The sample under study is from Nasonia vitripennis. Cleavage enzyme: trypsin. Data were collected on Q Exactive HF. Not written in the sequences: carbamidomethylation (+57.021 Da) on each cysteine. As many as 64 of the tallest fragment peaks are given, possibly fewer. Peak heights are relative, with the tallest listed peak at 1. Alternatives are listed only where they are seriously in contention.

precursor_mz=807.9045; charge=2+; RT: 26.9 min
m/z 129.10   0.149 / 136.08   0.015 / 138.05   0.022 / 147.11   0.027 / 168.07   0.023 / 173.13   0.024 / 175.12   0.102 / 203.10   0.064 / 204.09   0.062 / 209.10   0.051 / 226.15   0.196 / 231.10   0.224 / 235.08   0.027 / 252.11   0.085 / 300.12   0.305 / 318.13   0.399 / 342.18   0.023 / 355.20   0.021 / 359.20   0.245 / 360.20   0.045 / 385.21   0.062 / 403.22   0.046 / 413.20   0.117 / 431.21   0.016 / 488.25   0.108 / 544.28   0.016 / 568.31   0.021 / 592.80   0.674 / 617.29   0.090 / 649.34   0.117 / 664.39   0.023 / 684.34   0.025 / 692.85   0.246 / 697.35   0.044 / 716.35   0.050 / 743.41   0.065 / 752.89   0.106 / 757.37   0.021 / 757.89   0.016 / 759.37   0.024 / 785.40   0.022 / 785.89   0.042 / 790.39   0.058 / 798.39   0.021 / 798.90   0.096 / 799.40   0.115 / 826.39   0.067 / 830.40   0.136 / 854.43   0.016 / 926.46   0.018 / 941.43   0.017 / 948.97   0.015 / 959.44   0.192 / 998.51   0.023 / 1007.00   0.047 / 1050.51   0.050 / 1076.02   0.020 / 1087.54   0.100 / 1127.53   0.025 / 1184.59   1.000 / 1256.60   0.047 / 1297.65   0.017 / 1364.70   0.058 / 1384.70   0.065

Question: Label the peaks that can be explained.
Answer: 1184.59 y10+; 592.80 y10++; 318.13 b3+; 300.12 b3-H2O+; 692.85 y12++; 359.20 y3+; 231.10 b2+; 226.15 int(PK); 959.44 y8+; 830.40 y7+; 649.34 y11++; 413.20 b4-H2O+; 799.40 precursor-H2O++ isotope; 488.25 y4+; 175.12 y1+; 1087.54 y9+; 798.90 precursor-H2O++; 617.29 y5+; 1384.70 y12+; 203.10 a2+; 716.35 y6+; 1256.60 b11+; 403.22 a4+; 697.35 int(PKENVE); 684.34 y12-NH3++; 342.18 y3-NH3+; 998.51 b9+; 785.40 b7+; 568.31 int(PKENV); 757.37 y13++; 355.20 int(PKE); 941.43 y8-H2O+; 431.21 b4+; 544.28 y9++

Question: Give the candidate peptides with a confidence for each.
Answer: TESLPKENVEEPSR - 0.99

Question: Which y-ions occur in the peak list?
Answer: y1, y3, y4, y5, y6, y7, y8, y9, y10, y11, y12 and y13.

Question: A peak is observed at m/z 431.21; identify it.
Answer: The m/z 431.21 peak is b4+, meaning the first 4 residues (TESL), charge 1+.

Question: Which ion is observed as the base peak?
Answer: The ion observed at m/z 1184.59 is y10+. It represents the last 10 residues (PKENVEEPSR), charge 1+.